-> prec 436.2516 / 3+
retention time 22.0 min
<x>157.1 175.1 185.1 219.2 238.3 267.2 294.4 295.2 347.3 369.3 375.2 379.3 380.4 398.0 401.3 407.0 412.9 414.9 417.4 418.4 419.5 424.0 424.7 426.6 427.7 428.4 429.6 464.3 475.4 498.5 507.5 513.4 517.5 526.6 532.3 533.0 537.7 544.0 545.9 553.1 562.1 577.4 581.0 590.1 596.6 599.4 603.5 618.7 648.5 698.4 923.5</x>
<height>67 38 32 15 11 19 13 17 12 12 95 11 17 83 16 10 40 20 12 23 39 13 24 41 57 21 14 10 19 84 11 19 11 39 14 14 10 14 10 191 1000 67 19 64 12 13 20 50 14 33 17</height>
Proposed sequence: AIAKEGFDKISK
Certainty: confident, 99%
Mods: none | Chemical formula: C59H99N15O18 | Theoretical neutral mass: 1305.7293 Da | Mass error: +2.8 ppm | Explained intensity: 63% | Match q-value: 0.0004 | Observed mass: 1305.733 Da | Order taken from the database: K4-E5, G6-K12
Annotated peaks: [(562.1, "y10++"), (553.1, "y10-H2O++"), (375.2, "y10+++"), (398.0, "y7++"), (157.1, "a2"), (618.7, "y11++"), (412.9, "y11+++"), (526.6, "y9++"), (185.1, "b2")]

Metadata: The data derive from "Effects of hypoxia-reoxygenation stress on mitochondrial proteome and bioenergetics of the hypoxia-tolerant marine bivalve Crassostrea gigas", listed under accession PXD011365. Species sampled: Magallana gigas. Proteins were digested with trypsin. Ion dissociation was performed by CID. Expect fragment mass errors of up to 0.5 m/z.